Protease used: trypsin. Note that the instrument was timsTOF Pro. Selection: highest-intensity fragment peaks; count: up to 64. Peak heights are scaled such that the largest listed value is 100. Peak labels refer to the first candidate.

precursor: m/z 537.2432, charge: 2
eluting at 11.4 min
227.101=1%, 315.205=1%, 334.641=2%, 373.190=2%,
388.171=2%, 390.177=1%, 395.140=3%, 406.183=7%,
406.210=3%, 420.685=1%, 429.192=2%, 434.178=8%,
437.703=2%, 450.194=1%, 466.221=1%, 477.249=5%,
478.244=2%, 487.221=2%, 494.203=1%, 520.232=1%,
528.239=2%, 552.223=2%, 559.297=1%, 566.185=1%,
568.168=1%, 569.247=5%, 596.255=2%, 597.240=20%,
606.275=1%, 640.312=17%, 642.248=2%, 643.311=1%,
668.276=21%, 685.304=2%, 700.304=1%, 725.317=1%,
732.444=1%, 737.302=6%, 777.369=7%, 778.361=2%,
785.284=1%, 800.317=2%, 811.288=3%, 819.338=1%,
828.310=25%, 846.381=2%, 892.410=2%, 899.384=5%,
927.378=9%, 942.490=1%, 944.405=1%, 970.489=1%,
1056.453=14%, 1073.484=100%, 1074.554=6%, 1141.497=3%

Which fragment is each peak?
406.210 is y3+ +C[Carbamidomethyl]VK, 477.249 is y4+ +A, 640.312 is y5+ +Y, 777.369 is y6+ +H, 434.178 is b4+, 597.240 is b5+ +Y, 668.276 is b6+ +A, 334.641 is b6++, 828.310 is b7+ +C[Carbamidomethyl], 927.378 is b8+ +V, 437.703 is y7-NH3++, 811.288 is b7-NH3+, 406.183 is a4+, 569.247 is a5+, 800.317 is a7+, 899.384 is a8+, 528.239 is p-H2O++, 1073.484 is p+, 395.140 is int(YAC[Carbamidomethyl]), 494.203 is int(YAC[Carbamidomethyl]V)

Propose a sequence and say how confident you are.
[Gln->pyro-Glu]-QANHYAC[Carbamidomethyl]VK
Match confidence: 0.98

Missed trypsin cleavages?
No missed cleavages.

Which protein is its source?
Metalloproteinase inhibitor 2 (LOC110499421, A0A060XHF8, Oncorhynchus mykiss), residues 187 to 195; number of other genes with the same peptide: 1.

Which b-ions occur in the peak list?
b4, b5, b6, b7 and b8.

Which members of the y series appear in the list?
y3, y4, y5 and y6.